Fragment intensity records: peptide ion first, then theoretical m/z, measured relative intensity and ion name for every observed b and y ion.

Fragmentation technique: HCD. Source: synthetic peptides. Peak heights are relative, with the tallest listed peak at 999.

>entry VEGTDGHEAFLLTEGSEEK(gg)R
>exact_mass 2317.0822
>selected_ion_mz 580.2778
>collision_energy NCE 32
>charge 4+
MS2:
(175.119) 110 = y1+
(229.118) 310 = b2+
(286.140) 20 = b3+
(381.691) 80 = y5++
(410.201) 60 = y6++
(417.257) 220 = y2+
(448.691) 30 = b9++
(474.723) 40 = y7++
(522.225) 50 = b10++
(525.247) 80 = y8++
(546.299) 240 = y3+
(578.767) 20 = b11++
(581.789) 30 = y9++
(675.342) 260 = y4+
(685.833) 20 = b13++
(762.374) 360 = y5+
(819.396) 999 = y6+
(896.374) 60 = b9+
(948.438) 460 = y7+
(966.458) 20 = y16++
(1043.443) 190 = b10+
(1049.486) 430 = y8+
(1156.527) 140 = b11+
(1162.570) 60 = y9+
(1269.611) 30 = b12+
END

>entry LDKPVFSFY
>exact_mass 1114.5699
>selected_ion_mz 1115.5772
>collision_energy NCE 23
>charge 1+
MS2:
(357.213) 20 = b3+
(454.266) 20 = b4+
(553.334) 390 = b5+
(563.250) 30 = y4+
(700.403) 579 = b6+
(759.371) 929 = y6+
(787.435) 480 = b7+
(887.466) 310 = y7+
(934.503) 999 = b8+
(1002.493) 30 = y8+
END

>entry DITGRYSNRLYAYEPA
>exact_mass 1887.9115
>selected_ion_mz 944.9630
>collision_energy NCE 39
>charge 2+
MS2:
(187.108) 999 = y2+
(229.118) 210 = b2+
(330.166) 50 = b3+
(532.268) 140 = b9++
(543.289) 80 = b5+
(588.810) 30 = b10++
(670.341) 80 = b11++
(705.860) 70 = b12++
(706.352) 40 = b6+
(787.392) 80 = b13++
(793.384) 60 = b7+
(830.908) 40 = y14++
(851.913) 260 = b14++
(887.450) 280 = y15++
(907.427) 40 = b8+
(982.499) 20 = y8+
(1096.542) 30 = y9+
(1183.574) 40 = y10+
(1346.638) 30 = y11+
END

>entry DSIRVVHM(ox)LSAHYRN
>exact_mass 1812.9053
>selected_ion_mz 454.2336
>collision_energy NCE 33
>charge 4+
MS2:
(133.061) 420 = y1+
(203.066) 80 = b2+
(236.629) 120 = b4++
(286.164) 80 = b5++
(289.162) 130 = y2+
(295.146) 350 = y4++
(330.664) 110 = y5++
(374.180) 250 = y6++
(382.182) 50 = y9+++
(404.227) 360 = b7++
(430.722) 150 = y7++
(452.225) 999 = y3+
(472.251) 719 = b4+
(477.745) 190 = b8++
(500.261) 80 = y12+++
(504.240) 150 = y8++
(534.287) 120 = b9++
(537.956) 80 = y13+++
(566.967) 50 = y14+++
(571.320) 410 = b5+
(572.769) 140 = y9++
(577.803) 40 = b10++
(589.284) 290 = y4+
(660.321) 180 = y5+
(670.388) 619 = b6+
(747.353) 360 = y6+
(807.447) 90 = b7+
(860.437) 160 = y7+
END

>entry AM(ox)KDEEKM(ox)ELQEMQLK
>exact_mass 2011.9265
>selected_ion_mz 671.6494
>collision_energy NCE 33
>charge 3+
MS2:
(147.113) 761 = y1+
(219.080) 571 = b2+
(260.197) 571 = y2+
(347.175) 95 = b3+
(388.255) 238 = y3+
(462.202) 190 = b4+
(498.212) 48 = b8++
(519.296) 523 = y4+
(562.734) 143 = b9++
(583.283) 95 = y9++
(591.244) 143 = b5+
(619.276) 238 = b10++
(647.331) 190 = y10++
(648.339) 809 = y5+
(711.852) 95 = y11++
(720.287) 238 = b6+
(747.826) 238 = b12++
(776.397) 999 = y6+
(813.346) 190 = b13++
(833.887) 666 = y13++
(848.382) 285 = b7+
(877.376) 95 = b14++
(889.481) 619 = y7+
(897.934) 904 = y14++
(1018.524) 476 = y8+
(1165.559) 143 = y9+
(1237.544) 48 = b10+
END

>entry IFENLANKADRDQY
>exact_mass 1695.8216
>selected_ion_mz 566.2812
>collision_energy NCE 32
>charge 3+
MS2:
(182.081) 140 = y1+
(261.160) 190 = b2+
(310.140) 40 = y2+
(390.202) 20 = b3+
(448.217) 40 = y7++
(504.245) 60 = b4+
(505.239) 80 = y8++
(540.757) 130 = y9++
(581.268) 90 = y4+
(597.299) 130 = y10++
(617.329) 10 = b5+
(654.321) 320 = y11++
(694.352) 20 = b12++
(696.295) 140 = y5+
(718.842) 809 = y12++
(758.381) 10 = b13++
(767.332) 310 = y6+
(792.376) 999 = y13++
(895.427) 110 = y7+
(1009.470) 200 = y8+
(1080.507) 190 = y9+
(1193.591) 30 = y10+
(1307.634) 30 = y11+
END

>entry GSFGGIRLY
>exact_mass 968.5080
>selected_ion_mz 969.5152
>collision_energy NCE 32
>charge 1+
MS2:
(182.081) 40 = y1+
(292.129) 40 = b3+
(295.165) 110 = y2+
(349.151) 110 = b4+
(406.172) 340 = b5+
(451.266) 160 = y3+
(519.256) 150 = b6+
(564.350) 60 = y4+
(621.372) 60 = y5+
(675.357) 999 = b7+
(678.393) 150 = y6+
(788.441) 350 = b8+
(825.462) 110 = y7+
END

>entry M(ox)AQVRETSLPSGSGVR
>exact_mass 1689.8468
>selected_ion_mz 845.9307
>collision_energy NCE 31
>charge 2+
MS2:
(175.119) 769 = y1+
(219.080) 70 = b2+
(331.209) 60 = y3+
(347.138) 210 = b3+
(418.241) 90 = y4+
(446.207) 90 = b4+
(623.331) 90 = y12++
(659.347) 879 = y7+
(672.865) 70 = y13++
(731.350) 70 = b6+
(736.894) 60 = y14++
(772.413) 999 = y15++
(832.398) 60 = b7+
(859.463) 360 = y9+
(919.430) 90 = b8+
(960.511) 400 = y10+
(1032.514) 410 = b9+
(1089.553) 509 = y11+
(1216.599) 70 = b11+
(1245.655) 70 = y12+
(1516.742) 110 = b15+
END

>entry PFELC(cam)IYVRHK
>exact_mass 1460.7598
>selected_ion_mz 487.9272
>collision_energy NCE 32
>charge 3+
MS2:
(147.113) 150 = y1+
(245.128) 310 = b2+
(284.172) 100 = y2+
(351.706) 80 = y5++
(374.171) 370 = b3+
(408.248) 20 = y6++
(440.273) 260 = y3+
(487.255) 270 = b4+
(488.263) 539 = y7++
(539.341) 460 = y4+
(544.805) 300 = y8++
(589.805) 60 = b9++
(609.327) 340 = y9++
(647.286) 190 = b5+
(682.861) 619 = y10++
(702.405) 999 = y5+
(760.370) 40 = b6+
(815.489) 390 = y6+
(975.519) 360 = y7+
(1088.603) 180 = y8+
(1178.603) 20 = b9+
(1217.646) 30 = y9+
END

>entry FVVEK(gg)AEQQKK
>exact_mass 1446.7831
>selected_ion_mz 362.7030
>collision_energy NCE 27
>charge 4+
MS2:
(147.113) 450 = y1+
(247.144) 909 = b2+
(266.166) 50 = y4++
(275.208) 290 = y2+
(325.186) 40 = y7+++
(330.687) 140 = y5++
(346.213) 90 = b3+
(366.206) 659 = y6++
(368.200) 150 = y8+++
(394.719) 30 = b6++
(401.223) 320 = y9+++
(403.266) 200 = y3+
(434.245) 50 = y10+++
(487.275) 859 = y7++
(531.325) 310 = y4+
(551.796) 819 = y8++
(601.330) 460 = y9++
(660.367) 440 = y5+
(731.405) 999 = y6+
(973.543) 50 = y7+
END